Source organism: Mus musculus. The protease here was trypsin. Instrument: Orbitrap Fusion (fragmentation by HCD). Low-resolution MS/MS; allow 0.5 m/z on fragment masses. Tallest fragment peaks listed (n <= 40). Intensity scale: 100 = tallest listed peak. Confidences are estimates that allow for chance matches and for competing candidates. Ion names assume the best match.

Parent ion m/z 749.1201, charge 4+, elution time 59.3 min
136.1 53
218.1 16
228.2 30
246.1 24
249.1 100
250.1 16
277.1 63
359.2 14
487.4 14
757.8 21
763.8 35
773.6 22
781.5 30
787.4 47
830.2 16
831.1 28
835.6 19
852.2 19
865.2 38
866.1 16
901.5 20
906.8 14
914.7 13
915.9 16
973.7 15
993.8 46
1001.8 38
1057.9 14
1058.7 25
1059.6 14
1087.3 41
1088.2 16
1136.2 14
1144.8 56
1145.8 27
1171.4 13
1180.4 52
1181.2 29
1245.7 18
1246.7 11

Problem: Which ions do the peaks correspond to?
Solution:
- imm Y, 136.1
- y2-H2O+, 228.2
- y2+, 246.1
- a2+, 249.1
- b2+, 277.1
- y3+, 359.2
- y4+, 487.4
- y21+++, 763.8
- y13++, 773.6
- y22+++ or b22+++, 787.4
- y14++, 830.2
- y7+, 835.6
- y15++, 865.2
- y25+++, 906.8
- y16++, 915.9
- y18++, 1001.8
- y19++, 1058.7
- y20++, 1087.3
- y21++, 1144.8
- y22++ or b22++, 1180.4
- y11+ or y23++, 1245.7

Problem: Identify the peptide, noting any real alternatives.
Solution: YIINMADGNGNTALHYSVSHSNFQIVK
Confidence: confident

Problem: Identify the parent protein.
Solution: KN motif and ankyrin repeat domains 1 (Kank1, E9Q238), residues 1161 to 1187 (shared; other genes: 1).